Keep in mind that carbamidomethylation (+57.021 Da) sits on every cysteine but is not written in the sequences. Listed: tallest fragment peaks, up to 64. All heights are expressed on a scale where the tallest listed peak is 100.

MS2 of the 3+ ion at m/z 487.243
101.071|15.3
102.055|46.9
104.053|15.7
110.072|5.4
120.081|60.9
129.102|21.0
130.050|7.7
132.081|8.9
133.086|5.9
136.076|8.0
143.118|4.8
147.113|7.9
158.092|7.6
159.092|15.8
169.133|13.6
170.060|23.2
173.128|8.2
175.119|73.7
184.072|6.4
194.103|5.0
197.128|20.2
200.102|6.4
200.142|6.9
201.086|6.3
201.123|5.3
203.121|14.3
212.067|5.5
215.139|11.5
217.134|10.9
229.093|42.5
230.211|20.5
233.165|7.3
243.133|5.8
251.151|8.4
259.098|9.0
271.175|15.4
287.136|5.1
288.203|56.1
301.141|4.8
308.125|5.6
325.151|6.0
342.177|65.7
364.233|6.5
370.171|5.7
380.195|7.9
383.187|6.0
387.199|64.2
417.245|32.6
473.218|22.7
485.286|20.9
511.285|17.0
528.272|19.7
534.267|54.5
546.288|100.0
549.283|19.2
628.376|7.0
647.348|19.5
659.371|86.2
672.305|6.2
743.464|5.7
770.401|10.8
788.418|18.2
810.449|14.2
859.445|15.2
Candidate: NNLMQAEIEELR
Probability: 99%
Lower-ranked matches: none
Molecular formula: C60H102N18O22S
Backbone bonds with an ion: 10 of 11
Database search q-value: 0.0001
Precursor neutral mass: 1458.707 Da
Stretches of unproven order: none
Peaks accounted for: imm(Q) at 101.071, imm(E) at 102.055, imm(M) at 104.053, y1-NH3 at 158.092, y1 at 175.119, internal QA at 200.102, internal AE at 201.086, b2-NH3 at 212.067, internal EI-CO at 215.139, b2 at 229.093, internal EI at 243.133, y2-NH3 at 271.175, y2 at 288.203, b3-NH3 at 325.151, b3 at 342.177, y3 at 417.245, b4 at 473.218, y4-H2O at 528.272, y4 at 546.288, y5 at 659.371, b6 at 672.305, y6-H2O at 770.401, y6 at 788.418, y7 at 859.445

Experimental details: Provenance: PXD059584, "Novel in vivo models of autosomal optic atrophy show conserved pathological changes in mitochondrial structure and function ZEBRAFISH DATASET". organism=Danio rerio. The sample: material: larval heads. Digest: trypsin. Spectra were acquired on Q Exactive. Fragment m/z values are singly charged equivalents where a charge could be assigned, and as recorded otherwise.